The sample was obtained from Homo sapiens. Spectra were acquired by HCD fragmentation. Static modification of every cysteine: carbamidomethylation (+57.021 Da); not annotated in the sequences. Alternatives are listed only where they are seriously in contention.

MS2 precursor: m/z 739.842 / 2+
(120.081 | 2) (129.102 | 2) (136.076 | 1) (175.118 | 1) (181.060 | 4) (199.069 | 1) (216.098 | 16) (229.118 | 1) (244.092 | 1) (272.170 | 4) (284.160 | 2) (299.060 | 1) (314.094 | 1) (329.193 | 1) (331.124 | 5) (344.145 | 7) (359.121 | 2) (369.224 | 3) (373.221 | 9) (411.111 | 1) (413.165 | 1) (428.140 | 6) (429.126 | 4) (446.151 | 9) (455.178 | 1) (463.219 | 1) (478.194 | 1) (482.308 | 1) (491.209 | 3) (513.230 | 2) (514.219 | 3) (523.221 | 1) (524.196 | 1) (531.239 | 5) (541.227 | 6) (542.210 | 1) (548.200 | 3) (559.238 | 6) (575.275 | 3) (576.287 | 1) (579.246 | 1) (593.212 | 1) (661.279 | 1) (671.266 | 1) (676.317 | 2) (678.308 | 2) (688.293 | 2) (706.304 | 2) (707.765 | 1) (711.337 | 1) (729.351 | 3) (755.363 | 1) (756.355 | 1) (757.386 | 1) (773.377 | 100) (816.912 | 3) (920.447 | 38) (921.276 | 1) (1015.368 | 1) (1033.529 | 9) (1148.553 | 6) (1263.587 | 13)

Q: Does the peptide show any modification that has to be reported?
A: No reportable modification.

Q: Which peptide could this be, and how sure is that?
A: SQDDLFPTSDTPR
Posterior probability: 0.99
Competing matches: none

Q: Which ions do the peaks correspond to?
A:
- imm. F, 120.081
- y1, 175.118
- b2-NH3, 199.069
- b2, 216.098
- DL internal, 229.118
- QD internal, 244.092
- y2, 272.170
- b3-NH3, 314.094
- b3, 331.124
- DDL internal, 344.145
- QDD internal, 359.121
- y3, 373.221
- b4-H2O, 428.140
- b4-NH3, 429.126
- b4, 446.151
- DDLF internal, 491.209
- a5, 531.239
- b5-H2O, 541.227
- b5-NH3, 542.210
- b5, 559.238
- y5, 575.275
- y6, 676.317
- a6, 678.308
- b6-H2O, 688.293
- b6, 706.304
- y7-H2O, 755.363
- y7-NH3, 756.355
- y7, 773.377
- y8, 920.447
- y9, 1033.529
- y10, 1148.553
- y11, 1263.587

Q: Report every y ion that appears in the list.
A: y1, y2, y3, y5, y6, y7, y8, y9, y10 and y11.

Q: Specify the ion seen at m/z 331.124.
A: You are looking at b3 at m/z 331.124, which corresponds to the first 3 residues (SQD), charge 1+.

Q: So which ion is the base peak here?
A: The ion at m/z 773.377 is y7, corresponding to the last 7 residues (PTSDTPR), charge 1+.

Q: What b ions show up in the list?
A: b2, b3, b4, b5 and b6.